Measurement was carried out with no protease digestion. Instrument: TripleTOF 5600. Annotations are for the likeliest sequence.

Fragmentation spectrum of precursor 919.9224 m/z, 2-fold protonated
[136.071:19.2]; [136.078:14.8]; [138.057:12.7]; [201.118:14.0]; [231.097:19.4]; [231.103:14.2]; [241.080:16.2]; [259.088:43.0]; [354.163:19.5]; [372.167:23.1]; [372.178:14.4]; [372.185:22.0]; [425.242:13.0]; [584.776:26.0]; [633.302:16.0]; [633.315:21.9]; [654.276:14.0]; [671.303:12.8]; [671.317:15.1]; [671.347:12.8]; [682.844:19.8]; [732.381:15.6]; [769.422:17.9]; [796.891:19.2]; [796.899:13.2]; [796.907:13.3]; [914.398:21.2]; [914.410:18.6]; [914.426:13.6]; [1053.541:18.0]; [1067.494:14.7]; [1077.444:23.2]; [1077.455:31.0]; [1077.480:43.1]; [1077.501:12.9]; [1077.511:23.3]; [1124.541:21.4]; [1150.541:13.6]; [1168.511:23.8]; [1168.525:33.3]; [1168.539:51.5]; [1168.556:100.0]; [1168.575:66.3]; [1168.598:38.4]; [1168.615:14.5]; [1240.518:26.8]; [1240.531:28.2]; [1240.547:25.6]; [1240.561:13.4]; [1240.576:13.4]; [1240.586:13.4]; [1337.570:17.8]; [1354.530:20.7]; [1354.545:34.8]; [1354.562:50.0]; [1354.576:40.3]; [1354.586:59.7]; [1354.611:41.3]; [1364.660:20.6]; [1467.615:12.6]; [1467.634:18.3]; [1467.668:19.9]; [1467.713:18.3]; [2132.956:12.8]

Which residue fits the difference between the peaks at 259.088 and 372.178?
The spacing comes out at 113.090. That corresponds to leucine or isoleucine (L/I), residue mass 113.084.

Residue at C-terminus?
Glutamate, i.e. E.

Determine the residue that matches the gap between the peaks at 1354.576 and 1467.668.
The residue mass of leucine or isoleucine (L/I) is 113.084, which matches the gap of 113.092.

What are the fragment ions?
- immonium Y, 136.078
- a2, 231.097
- b2-H2O, 241.080
- b2, 259.088
- b3-H2O, 354.163
- b3, 372.178
- y5-NH3, 654.276
- y5, 671.317
- y7, 914.398
- y8, 1077.455
- b9-H2O, 1150.541
- b9, 1168.511
- y9, 1240.531
- y10-NH3, 1337.570
- y10, 1354.576
- b11-NH3, 1364.660
- y11, 1467.668

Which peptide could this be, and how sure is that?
{"EELINYYQDRGYFE": "99%"}